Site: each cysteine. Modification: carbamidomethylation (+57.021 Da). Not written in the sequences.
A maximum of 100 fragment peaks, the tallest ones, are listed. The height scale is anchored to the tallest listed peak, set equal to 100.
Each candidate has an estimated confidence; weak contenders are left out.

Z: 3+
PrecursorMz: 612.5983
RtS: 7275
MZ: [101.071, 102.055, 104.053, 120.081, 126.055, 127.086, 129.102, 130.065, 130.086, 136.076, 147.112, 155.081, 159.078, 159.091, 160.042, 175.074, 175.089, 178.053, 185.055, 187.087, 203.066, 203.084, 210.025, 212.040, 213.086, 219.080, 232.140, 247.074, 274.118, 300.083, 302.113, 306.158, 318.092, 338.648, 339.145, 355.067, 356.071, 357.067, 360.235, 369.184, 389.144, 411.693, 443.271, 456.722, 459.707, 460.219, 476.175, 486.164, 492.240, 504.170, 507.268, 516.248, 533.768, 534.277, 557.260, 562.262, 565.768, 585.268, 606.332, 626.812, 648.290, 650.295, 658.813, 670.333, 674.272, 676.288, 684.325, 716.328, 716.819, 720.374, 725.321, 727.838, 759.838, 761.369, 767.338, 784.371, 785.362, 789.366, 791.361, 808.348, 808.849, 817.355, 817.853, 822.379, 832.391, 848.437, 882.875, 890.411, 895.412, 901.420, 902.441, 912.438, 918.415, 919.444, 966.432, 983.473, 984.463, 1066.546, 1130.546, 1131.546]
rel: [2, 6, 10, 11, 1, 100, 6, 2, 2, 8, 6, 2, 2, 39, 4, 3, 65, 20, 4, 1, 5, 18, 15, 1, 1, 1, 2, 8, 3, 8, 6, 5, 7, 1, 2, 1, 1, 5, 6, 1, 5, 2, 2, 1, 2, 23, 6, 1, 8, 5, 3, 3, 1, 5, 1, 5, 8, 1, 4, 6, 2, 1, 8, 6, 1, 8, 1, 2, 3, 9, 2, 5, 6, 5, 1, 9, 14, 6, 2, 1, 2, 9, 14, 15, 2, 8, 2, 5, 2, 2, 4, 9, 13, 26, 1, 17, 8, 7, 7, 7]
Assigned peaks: immonium Q at 101.07; immonium M at 104.05; immonium F at 120.08; y1-H2O at 129.10; y1-NH3 at 130.09; immonium Y at 136.08; y1 at 147.11; immonium W at 159.09; a2 at 175.09; b2 at 203.08; int. DSD-H2O at 300.08; int. DSD at 318.09; y3 at 360.24; int. SDW at 389.14; y4-CH4SO at 443.27; y7++ at 456.72; y8++ at 492.24; int. DSDW at 504.17; y4 at 507.27; y9-NH3++ at 557.26; y9++ at 565.77; y5-CH4SO at 606.33; y10-CH4SO++ at 626.81; y10-NH3++ at 650.30; y10++ at 658.81; y5 at 670.33; y11-CH4SO++ at 684.33; y11++ at 716.33; y6-CH4SO at 720.37; y12-CH4SO++ at 727.84; y12++ at 759.84; y6-NH3 at 767.34; y6 at 784.37; y13-CH4SO++ at 785.36; y13-H2O++ at 808.35; y13-NH3++ at 808.85; y13++ at 817.36; y13++ M+1 at 817.85; y7-CH4SO at 848.44; y14++ at 882.88; y7-NH3 at 895.41; y7 at 912.44; y8-NH3 at 966.43; y8 at 983.47; y9-CH4SO at 1066.55; y9 at 1130.55; y9 M+1 at 1131.55
Possible identities:
1. AMDSDWFAQNYM(+15.99)GRK [very strong]
Modified residues: oxidation on M12
Theoretical neutral mass: 1834.7767 Da
Error: -2.0 ppm
Intensity explained: 52%
From protein: Trifunctional enzyme subunit beta, mitochondrial (Hadhb, Q99JY0)
Residues: 393-407
Species: Mus musculus
Neutral mass: 1834.773 Da

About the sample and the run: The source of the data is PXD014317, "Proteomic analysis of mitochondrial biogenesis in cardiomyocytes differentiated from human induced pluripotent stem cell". Species in the dataset: Homo sapiens and Mus musculus. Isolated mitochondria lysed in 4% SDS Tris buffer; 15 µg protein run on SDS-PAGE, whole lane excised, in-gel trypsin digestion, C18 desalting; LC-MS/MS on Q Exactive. The sample: material: heart; time: adult (90 days); extract: mitochondria-enriched protein extract. The enzyme used for digestion was trypsin. Data acquired on Q Exactive.